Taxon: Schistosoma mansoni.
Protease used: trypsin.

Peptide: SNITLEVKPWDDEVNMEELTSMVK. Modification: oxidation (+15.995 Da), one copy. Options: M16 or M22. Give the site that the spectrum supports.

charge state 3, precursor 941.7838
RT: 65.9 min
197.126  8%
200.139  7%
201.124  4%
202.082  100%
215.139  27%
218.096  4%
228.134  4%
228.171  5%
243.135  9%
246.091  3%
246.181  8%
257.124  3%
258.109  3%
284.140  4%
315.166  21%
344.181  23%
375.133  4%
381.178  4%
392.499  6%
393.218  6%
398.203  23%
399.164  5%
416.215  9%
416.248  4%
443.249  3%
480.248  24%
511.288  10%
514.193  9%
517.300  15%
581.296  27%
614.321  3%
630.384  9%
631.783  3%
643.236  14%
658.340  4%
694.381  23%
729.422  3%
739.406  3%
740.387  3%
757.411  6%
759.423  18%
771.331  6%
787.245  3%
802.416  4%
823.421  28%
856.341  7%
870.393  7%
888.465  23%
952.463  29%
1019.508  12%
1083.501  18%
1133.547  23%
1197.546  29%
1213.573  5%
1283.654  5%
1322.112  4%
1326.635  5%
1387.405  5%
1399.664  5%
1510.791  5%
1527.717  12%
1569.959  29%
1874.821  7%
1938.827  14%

A modification at M22 accounts for y5 at 581.296, y7 at 823.421 and y8 at 952.463, whereas one at M16 does not. It is on M22, making the peptide SNITLEVKPWDDEVNMEELTSM[Oxidation]VK.

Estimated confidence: 0.99
Peak assignments:
- int(IT-H2O), 197.126
- int(NI-CO), 200.139
- b2, 202.082
- int(IT), 215.139
- int(NM-CO), 218.096
- int(NI), 228.134
- y2-H2O, 228.171
- int(LE), 243.135
- int(NM), 246.091
- y2, 246.181
- int(PW), 284.140
- b3, 315.166
- int(TLE), 344.181
- int(NME), 375.133
- y3, 393.218
- b4-H2O, 398.203
- int(PWD), 399.164
- b4, 416.215
- y4-CH4SO, 416.248
- b8(2+), 443.249
- y4, 480.248
- b5-H2O, 511.288
- int(PWDD), 514.193
- y5-CH4SO, 517.300
- y5, 581.296
- y6-CH4SO, 630.384
- int(PWDDE), 643.236
- b6, 658.340
- y6, 694.381
- b7-H2O, 739.406
- b7-NH3, 740.387
- b7, 757.411
- y7-CH4SO, 759.423
- y7, 823.421
- y8-CH4SO, 888.465
- y8, 952.463
- y9-CH4SO, 1019.508
- y9, 1083.501
- y10-CH4SO, 1133.547
- y10, 1197.546
- b11, 1283.654
- b13, 1527.717
- y16, 1938.827